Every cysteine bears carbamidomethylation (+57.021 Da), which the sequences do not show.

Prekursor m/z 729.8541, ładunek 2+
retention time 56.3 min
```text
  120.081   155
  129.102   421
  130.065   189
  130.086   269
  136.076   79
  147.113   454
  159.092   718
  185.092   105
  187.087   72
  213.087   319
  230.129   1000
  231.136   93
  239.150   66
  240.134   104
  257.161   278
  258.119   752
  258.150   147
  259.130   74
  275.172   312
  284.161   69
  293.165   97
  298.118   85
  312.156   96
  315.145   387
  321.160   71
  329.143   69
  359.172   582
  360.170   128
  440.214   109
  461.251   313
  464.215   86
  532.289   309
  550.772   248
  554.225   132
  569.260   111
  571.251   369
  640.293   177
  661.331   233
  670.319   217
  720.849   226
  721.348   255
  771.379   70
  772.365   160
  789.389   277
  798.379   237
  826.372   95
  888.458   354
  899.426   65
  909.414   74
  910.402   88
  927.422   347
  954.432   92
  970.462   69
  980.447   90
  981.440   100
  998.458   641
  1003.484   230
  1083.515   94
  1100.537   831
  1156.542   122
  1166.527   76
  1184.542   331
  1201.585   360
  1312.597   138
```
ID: not identified

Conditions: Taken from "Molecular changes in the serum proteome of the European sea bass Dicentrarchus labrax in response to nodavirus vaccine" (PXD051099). Organism(s): Dicentrarchus labrax. Recorded for this sample: material: blood serum. Proteins were proteolysed with trypsin. Data were collected on Orbitrap Exploris 480.